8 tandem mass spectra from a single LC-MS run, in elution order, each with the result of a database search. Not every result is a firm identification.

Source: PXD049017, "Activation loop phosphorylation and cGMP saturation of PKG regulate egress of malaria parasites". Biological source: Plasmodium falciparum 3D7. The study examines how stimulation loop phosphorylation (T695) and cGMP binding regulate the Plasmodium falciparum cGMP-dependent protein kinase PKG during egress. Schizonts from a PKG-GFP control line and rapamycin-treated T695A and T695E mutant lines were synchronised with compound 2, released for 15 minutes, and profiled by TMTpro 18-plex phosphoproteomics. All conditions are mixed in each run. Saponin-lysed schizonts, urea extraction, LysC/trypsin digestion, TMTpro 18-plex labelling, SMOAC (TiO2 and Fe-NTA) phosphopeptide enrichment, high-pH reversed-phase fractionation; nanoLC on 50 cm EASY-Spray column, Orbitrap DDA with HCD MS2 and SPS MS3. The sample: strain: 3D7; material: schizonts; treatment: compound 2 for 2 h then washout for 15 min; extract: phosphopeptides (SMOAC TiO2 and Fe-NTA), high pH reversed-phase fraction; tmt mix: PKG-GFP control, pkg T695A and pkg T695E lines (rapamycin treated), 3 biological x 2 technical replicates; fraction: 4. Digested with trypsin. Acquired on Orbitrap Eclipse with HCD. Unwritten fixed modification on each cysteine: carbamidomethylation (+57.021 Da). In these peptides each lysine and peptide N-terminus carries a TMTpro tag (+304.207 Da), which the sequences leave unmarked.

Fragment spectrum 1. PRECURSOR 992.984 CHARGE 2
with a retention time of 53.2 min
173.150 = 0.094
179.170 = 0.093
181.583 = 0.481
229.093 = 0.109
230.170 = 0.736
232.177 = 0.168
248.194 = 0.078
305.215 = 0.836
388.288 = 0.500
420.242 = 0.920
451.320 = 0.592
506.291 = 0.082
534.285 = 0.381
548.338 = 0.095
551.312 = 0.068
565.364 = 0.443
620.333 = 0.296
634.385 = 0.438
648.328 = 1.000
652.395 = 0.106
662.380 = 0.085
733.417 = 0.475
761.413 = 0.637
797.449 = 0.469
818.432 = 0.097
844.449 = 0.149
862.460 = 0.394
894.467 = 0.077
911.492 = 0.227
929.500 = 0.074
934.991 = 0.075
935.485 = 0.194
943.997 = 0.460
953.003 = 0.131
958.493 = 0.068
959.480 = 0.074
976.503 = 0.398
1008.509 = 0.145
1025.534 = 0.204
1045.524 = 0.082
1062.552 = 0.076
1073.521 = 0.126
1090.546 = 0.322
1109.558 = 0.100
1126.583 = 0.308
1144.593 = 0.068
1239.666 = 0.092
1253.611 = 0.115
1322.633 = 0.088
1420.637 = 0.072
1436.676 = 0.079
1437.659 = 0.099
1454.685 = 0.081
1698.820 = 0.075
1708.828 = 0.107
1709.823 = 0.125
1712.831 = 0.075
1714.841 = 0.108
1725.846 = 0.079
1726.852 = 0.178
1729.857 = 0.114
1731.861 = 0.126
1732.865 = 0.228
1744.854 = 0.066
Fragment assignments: y1 +K 451.320 | y2 +N 565.364 | b1 +D 420.242 | b2 +N 534.285 | b3 +N 648.328 | b4 +L 761.413 | b5 +T 862.460 | b6 +N 976.503 | b7 +N 1090.546 | b8 +Y 1253.611 | y2-NH3 548.338 | y3-H3PO4 634.385 | y4-H3PO4 797.449 | y5-H3PO4 911.492 | y6-H3PO4 1025.534 | y7-H3PO4 1126.583 | y8-H3PO4 1239.666 | b5-H2O 844.449 | b6-H2O 958.493 | b6-NH3 959.480 | b7-NH3 1073.521 | b9-H3PO4 1322.633 | b10-H3PO4 1436.676 | a2 506.291 | a3 620.333 | a4 733.417 | a7 1062.552 | prec-H3PO4++ 943.997 | int(NN) 229.093 | cleaved tag 305.215
Match: DNNLTNNYS[Phospho]NK
How sure: 99%
Modified residues: phosphorylation on S9; Elemental formula: C68[13C]14H132N19[15N]4O31P; Matched intensity: 67%; From protein: Btz domain-containing protein (PF3D7_1415400, Q8ILU2); Protein positions: 618-628; Order not shown by the fragments: none

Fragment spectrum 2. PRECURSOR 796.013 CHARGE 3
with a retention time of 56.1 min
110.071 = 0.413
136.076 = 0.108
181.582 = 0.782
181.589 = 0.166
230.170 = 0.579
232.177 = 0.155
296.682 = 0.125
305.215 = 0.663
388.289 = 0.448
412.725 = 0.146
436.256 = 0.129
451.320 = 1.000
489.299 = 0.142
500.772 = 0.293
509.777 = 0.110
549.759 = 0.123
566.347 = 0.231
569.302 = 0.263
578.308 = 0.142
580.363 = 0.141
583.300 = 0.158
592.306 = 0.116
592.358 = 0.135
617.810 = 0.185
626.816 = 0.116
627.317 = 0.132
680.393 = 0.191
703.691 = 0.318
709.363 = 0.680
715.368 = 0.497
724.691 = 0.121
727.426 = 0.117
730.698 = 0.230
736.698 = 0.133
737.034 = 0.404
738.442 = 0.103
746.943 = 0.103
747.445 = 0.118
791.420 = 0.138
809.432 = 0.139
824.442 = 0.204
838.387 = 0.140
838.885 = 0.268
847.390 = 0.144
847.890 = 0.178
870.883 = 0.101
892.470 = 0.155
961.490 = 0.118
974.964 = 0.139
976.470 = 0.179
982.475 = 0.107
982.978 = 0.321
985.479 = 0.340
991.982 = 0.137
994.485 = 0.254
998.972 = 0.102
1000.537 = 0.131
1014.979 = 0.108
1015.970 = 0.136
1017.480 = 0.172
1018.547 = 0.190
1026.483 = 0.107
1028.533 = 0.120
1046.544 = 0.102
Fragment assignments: y1 +K 451.320 | y2 +D 566.347 | y3 +N 680.393 | y4 +E 809.432 | b1 +M 436.256 | b2 +R 592.358 | b2++ 296.682 | y4-H2O 791.420 | y5-CH4SO 892.470 | b4-H3PO4 824.442 | b4-H3PO4++ 412.725 | b6-H3PO4 1028.533 | b7-H3PO4++ 583.300 | a3 727.426 | imm(H) 110.071 | imm(Y) 136.076 | cleaved tag 305.215
Match: MRYS[Phospho]GFHS[Phospho]M[Oxidation]ENDK
How sure: 99%
Modified residues: phosphorylation on S4, phosphorylation on S8 and oxidation on M9; Elemental formula: C83[13C]14H152N22[15N]4O35P2S2; Matched intensity: 29%; From protein: Secreted ookinete protein, putative (PF3D7_0108700, Q8I255); Protein positions: 704-716; Order not shown by the fragments: Y3-M9

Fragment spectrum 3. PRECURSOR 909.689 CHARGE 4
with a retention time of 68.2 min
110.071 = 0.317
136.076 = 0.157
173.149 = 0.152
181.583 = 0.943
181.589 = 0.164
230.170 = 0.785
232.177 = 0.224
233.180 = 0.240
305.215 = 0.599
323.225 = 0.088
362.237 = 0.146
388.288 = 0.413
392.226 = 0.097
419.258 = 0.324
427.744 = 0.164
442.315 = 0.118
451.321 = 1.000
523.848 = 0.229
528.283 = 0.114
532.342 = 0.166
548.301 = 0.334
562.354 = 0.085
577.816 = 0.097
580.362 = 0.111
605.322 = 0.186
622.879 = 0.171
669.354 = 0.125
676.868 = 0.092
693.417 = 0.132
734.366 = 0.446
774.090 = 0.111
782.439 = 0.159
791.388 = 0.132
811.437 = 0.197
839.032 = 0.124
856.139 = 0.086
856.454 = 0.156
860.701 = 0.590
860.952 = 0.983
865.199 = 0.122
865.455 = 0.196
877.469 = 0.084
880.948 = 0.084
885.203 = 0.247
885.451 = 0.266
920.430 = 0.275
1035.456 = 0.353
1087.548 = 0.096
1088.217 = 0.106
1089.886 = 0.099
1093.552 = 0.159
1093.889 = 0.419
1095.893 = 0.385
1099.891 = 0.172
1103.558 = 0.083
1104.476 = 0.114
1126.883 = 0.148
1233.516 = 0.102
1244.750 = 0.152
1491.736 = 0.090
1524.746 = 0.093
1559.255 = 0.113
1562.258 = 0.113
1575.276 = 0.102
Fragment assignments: y1 +K 451.321 | y2++ +K 442.315 | y3++ +Y 523.848 | b1 +G 362.237 | b2 +G 419.258 | b3 +E 548.301 | b4 +G 605.322 | b5 +E 734.366 | b6 +G 791.388 | b7 +E 920.430 | b8 +D 1035.456 | y5-H3PO4 1244.750 | y5-H3PO4++ 622.879 | y6-H3PO4++ 839.032 | b9-H3PO4 1104.476 | b10-H3PO4 1233.516 | prec-H3PO4++++ 885.203 | imm(Y) 136.076 | cleaved tag 305.215 | prec-H3PO4++++ iso1 885.451
Match: GGEGEGEDS[Phospho]EECQIKES[Phospho]YKK
How sure: 99%
Modified residues: phosphorylation on S9 and phosphorylation on S17; Elemental formula: C123[13C]28H245N29[15N]8O58P2S; Matched intensity: 37%; From protein: RING-type E3 ubiquitin transferase (PF3D7_1233600, Q8I586); Protein positions: 2129-2148; Order not shown by the fragments: S9-S17

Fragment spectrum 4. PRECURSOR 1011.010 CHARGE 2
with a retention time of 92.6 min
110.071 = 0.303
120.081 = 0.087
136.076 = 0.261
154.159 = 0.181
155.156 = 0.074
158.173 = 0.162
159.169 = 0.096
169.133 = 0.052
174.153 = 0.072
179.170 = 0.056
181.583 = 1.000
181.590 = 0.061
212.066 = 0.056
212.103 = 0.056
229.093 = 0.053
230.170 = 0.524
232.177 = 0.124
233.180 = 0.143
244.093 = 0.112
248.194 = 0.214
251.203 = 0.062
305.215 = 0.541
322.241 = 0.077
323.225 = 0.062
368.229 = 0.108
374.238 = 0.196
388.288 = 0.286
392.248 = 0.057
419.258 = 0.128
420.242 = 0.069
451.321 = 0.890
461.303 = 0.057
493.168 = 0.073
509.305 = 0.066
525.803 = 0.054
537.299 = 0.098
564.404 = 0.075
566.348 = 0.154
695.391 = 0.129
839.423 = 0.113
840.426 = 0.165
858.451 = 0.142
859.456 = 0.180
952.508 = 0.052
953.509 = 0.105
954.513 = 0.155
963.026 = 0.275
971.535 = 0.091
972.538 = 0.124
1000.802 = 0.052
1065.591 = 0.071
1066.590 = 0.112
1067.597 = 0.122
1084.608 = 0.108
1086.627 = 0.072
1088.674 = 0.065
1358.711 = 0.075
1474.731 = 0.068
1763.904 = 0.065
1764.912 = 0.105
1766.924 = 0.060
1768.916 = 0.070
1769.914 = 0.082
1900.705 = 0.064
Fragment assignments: y1 +K 451.321 | y2 +D 566.348 | y3 +E 695.391 | y4 +Y 858.451 | y5 +L 971.535 | b1 +S 392.248 | y5-NH3 954.513 | y6-NH3 1067.597 | b2-H2O 537.299 | b5-H3PO4 839.423 | b6-H3PO4 952.508 | b7-H3PO4 1065.591 | imm(Y) 136.076 | cleaved tag 305.215
Match: SYS[Phospho]SQLLYEDK
How sure: 40%
Lower-ranked matches: SYSS[Phospho]QLLYEDK - 35%; S[Phospho]YSSQLLYEDK - 20%
Positional isomers that this scan does not fully resolve.
From protein: Uncharacterized protein (PF3D7_0504800, C0H4C4); Protein positions: 540-550

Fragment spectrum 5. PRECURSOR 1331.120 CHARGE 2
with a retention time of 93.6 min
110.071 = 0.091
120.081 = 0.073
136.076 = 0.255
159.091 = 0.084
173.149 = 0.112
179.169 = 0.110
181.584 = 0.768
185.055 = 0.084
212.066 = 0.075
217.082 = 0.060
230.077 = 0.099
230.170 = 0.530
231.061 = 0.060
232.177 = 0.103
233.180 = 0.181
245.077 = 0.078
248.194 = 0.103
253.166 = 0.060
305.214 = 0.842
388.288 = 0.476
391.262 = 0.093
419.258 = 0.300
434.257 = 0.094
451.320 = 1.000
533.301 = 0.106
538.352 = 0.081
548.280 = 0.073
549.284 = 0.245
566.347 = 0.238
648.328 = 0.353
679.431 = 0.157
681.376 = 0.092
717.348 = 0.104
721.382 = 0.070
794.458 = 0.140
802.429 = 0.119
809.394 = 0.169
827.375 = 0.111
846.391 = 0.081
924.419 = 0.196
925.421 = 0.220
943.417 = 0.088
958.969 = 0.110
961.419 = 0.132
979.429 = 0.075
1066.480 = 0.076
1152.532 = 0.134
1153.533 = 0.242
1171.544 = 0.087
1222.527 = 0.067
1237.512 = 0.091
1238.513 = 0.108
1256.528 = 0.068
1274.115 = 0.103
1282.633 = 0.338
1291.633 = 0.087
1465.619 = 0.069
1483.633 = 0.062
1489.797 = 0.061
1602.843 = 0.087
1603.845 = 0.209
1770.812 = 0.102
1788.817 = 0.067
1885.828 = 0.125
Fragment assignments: y1 +K 451.320 | y2 +D 566.347 | y3 +I 679.431 | y4 +D 794.458 | y10 1602.843 | b1 +N 419.258 | b2 +N 533.301 | b3 +D 648.328 | b4-H3PO4 717.348 | b5-H3PO4 846.391 | b6-H3PO4 961.419 | b8-H3PO4 1222.527 | a1 391.262 | int(LRYD) 548.280 | imm(F) 120.081 | imm(Y) 136.076 | cleaved tag 305.214
Match: NNDS[Phospho]EDNFLRYDDIDK
How sure: 99%
Modified residues: phosphorylation on S4; Elemental formula: C98[13C]14H172N25[15N]4O43P; Matched intensity: 38%; From protein: SAYSvFN domain-containing protein, putative (PF3D7_0825300, Q8IB87); Protein positions: 95-110; Order not shown by the fragments: S4-D6, N7-D12

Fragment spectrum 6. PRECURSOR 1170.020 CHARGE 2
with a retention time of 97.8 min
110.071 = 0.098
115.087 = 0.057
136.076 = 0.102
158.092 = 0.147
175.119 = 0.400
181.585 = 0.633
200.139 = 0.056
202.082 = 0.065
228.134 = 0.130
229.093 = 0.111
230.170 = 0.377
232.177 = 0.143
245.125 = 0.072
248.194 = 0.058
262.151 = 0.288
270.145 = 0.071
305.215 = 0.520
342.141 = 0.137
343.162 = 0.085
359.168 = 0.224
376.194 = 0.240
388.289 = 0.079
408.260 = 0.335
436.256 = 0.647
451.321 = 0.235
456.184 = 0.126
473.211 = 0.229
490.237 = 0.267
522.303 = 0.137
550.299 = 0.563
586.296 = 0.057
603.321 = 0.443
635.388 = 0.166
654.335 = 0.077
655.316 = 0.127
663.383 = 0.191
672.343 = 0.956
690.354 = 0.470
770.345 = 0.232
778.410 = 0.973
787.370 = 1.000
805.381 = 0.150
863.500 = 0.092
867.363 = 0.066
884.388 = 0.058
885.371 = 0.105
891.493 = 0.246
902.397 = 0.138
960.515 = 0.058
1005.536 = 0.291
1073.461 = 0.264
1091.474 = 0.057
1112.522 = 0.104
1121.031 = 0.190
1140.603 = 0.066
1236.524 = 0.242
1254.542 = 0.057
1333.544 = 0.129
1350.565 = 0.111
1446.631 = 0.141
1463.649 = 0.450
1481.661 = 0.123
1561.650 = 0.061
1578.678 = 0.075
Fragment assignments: y1 +R 175.119 | y2 +S 262.151 | y3 +N 376.194 | y4 +N 490.237 | y5 +L 603.321 | b1 +M 436.256 | b2 +N 550.299 | b3 +L 663.383 | b4 +D 778.410 | b5 +L 891.493 | b6 +N 1005.536 | y1-NH3 158.092 | y2-NH3 245.125 | y3-NH3 359.168 | y4-NH3 473.211 | y5-NH3 586.296 | y6-H3PO4 672.343 | y7-H3PO4 787.370 | y8-H3PO4 902.397 | y10-H3PO4 1073.461 | y11-H3PO4 1236.524 | y12-H3PO4 1350.565 | y13-H3PO4 1463.649 | y14-H3PO4 1578.678 | a1 408.260 | a2 522.303 | a3 635.388 | a5 863.500 | prec-H3PO4++ 1121.031 | int(NL-CO) 200.139 | int(NS) 202.082 | int(NL) 228.134 | int(NN) 229.093 | int(NLD) 343.162 | imm(Y) 136.076 | cleaved tag 305.215
Match: MNLDLNYGNDDS[Phospho]LNNSR
How sure: 99%
Modified residues: phosphorylation on S12; Elemental formula: C86[13C]7H149N26[15N]2O38PS; Matched intensity: 72%; From protein: NE-rich protein (PF3D7_0723800, Q8IBL5); Protein positions: 393-409; Order not shown by the fragments: Y7-S12

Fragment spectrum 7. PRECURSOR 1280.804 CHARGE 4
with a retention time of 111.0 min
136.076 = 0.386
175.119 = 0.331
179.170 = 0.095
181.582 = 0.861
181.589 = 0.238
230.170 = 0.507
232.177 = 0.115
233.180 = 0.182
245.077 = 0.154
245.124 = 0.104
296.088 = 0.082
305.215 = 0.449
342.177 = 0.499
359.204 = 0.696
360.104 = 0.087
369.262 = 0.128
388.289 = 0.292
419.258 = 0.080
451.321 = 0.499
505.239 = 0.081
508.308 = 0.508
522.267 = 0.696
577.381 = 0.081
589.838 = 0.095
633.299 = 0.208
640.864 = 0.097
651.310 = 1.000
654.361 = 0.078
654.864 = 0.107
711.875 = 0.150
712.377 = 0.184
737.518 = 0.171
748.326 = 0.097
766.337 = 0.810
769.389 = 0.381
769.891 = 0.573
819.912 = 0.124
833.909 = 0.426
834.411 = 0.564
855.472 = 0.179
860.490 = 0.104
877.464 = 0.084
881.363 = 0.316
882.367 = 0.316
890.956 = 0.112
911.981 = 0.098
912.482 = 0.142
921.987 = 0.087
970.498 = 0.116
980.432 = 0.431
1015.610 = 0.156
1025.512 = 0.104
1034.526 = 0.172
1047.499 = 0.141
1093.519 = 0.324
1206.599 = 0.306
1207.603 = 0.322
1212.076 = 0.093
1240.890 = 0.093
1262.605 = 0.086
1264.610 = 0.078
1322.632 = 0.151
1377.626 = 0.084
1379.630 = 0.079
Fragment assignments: y1 +R 175.119 | y3 +PS 359.204 | y4 +Y 522.267 | y5 +E 651.310 | y6 +D 766.337 | y7 +D 881.363 | y8 +V 980.432 | y9 +I 1093.519 | y10 +I 1206.599 | y12++ +KD 877.464 | b1 +K 737.518 | b1++ 369.262 | b3 +YD 1015.610 | b3++ 508.308 | b4++ +Y 589.838 | b5++ +E 654.361 | b6++ +D 711.875 | b7++ +D 769.389 | b8++ +E 833.909 | y2-NH3 245.124 | y3-NH3 342.177 | y4-NH3 505.239 | y5-H2O 633.299 | y6-H2O 748.326 | y13-H3PO4++ 911.981 | int(ED) 245.077 | int(EDD) 360.104 | imm(Y) 136.076 | cleaved tag 305.215 | b5++ iso1 654.864 | b6++ iso1 712.377 | b7++ iso1 769.891 | b8++ iso1 834.411 | y7 iso1 882.367 | y13-H3PO4++ iso1 912.482 | y10 iso1 1207.603
Match: KYDYEDDEIES[Phospho]DYDDEEDQDS[Phospho]KDIIVDDEYPSR
How sure: 70%
Lower-ranked matches: KYDYEDDEIESDY[Phospho]DDEEDQDS[Phospho]KDIIVDDEYPSR - 20%; KYDYEDDEIES[Phospho]DY[Phospho]DDEEDQDSKDIIVDDEYPSR - 10%
Positional isomers that this scan does not fully resolve.
From protein: Transcription elongation factor SPT6, putative (PF3D7_1406200, Q8IM32); Protein positions: 513-545

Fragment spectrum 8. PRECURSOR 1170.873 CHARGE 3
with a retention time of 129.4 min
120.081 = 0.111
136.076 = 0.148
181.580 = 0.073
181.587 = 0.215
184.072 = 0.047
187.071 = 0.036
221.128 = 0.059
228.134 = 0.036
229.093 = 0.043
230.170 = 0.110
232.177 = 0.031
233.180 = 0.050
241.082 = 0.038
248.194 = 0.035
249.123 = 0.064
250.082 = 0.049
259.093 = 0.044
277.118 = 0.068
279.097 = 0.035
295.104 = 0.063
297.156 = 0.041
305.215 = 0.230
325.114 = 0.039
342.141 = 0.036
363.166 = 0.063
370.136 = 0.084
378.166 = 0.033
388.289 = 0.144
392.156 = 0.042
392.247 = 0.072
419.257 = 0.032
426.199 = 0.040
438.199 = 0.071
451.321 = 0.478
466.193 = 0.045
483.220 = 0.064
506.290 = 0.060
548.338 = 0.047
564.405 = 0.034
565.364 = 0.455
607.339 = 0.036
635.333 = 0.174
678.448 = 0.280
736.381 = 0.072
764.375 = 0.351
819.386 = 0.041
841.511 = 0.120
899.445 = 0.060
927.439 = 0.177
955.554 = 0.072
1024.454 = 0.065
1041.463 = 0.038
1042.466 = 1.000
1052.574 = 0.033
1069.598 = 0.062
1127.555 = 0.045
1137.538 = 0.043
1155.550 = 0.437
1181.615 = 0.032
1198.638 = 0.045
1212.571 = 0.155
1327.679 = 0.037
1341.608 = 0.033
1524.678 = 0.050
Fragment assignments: y1 +K 451.321 | y2 +N 565.364 | y3 +L 678.448 | y4 +Y 841.511 | y5 +N 955.554 | y6 +N 1069.598 | y7 +E 1198.638 | y8 +E 1327.679 | b1 +S 392.247 | b2 +N 506.290 | b3 +E 635.333 | b4 +E 764.375 | b5 +Y 927.439 | b6 +D 1042.466 | b7 +I 1155.550 | b8 +G 1212.571 | b9 +E 1341.608 | y2-NH3 548.338 | y6-NH3 1052.574 | y7-NH3 1181.615 | b6-H2O 1024.454 | b7-H2O 1137.538 | b11-H3PO4 1524.678 | a3 607.339 | a4 736.381 | a5 899.445 | a7 1127.555 | int(GE) 187.071 | int(TF-CO) 221.128 | int(NI) 228.134 | int(NN) 229.093 | int(EE-H2O) 241.082 | int(TF) 249.123 | int(EE) 259.093 | int(FE) 277.118 | int(YD) 279.097 | int(TFE) 378.166 | int(NNY) 392.156 | imm(F) 120.081 | imm(Y) 136.076 | cleaved tag 305.215
Match: SNEEYDIGES[Phospho]NIEATFEENNYLNK
How sure: 95%
Modified residues: phosphorylation on S10; Elemental formula: C136[13C]14H227N32[15N]4O58P; Matched intensity: 79%; From protein: Erythrocyte binding antigen-140 (PF3D7_1301600, Q76NM5); Protein positions: 1159-1182; Order not shown by the fragments: S10-F16